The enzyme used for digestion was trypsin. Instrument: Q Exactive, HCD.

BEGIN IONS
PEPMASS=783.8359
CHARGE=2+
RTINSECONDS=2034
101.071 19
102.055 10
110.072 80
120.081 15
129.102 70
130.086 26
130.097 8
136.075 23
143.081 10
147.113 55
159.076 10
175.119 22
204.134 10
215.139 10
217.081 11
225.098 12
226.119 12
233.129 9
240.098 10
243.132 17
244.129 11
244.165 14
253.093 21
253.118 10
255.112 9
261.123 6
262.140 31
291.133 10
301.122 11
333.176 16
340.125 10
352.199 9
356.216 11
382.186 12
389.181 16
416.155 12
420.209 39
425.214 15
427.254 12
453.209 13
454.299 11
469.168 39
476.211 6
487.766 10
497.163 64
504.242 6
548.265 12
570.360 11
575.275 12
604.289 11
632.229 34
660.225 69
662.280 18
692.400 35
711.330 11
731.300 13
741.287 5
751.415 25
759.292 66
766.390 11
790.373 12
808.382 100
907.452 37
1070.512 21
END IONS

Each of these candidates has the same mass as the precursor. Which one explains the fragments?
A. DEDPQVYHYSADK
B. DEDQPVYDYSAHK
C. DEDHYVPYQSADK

Answer C: DEDHYVPYQSADK.

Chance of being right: 99%
Marked peaks:
* 147.113 = y1
* 262.140 = y2
* 333.176 = y3
* 420.209 = y4
* 548.265 = y5
* 711.330 = y6
* 808.382 = y7
* 907.452 = y8
* 1070.512 = y9
* 604.289 = y10++
* 497.163 = b4
* 660.225 = b5
* 759.292 = b6
* 129.102 = y1-H2O
* 130.086 = y1-NH3
* 244.129 = y2-H2O
* 790.373 = y7-H2O
* 741.287 = b6-H2O
* 217.081 = a2
* 469.168 = a4
* 632.229 = a5
* 731.300 = a6
* 159.076 = SA internal
* 225.098 = DH-CO internal
* 233.129 = PY-CO internal
* 253.093 = DH internal
* 261.123 = PY internal
* 389.181 = PYQ internal
* 416.155 = DHY internal
* 476.211 = PYQS internal
* 662.280 = PYQSAD internal
* 101.071 = immonium Q
* 102.055 = immonium E
* 110.072 = immonium H
* 136.075 = immonium Y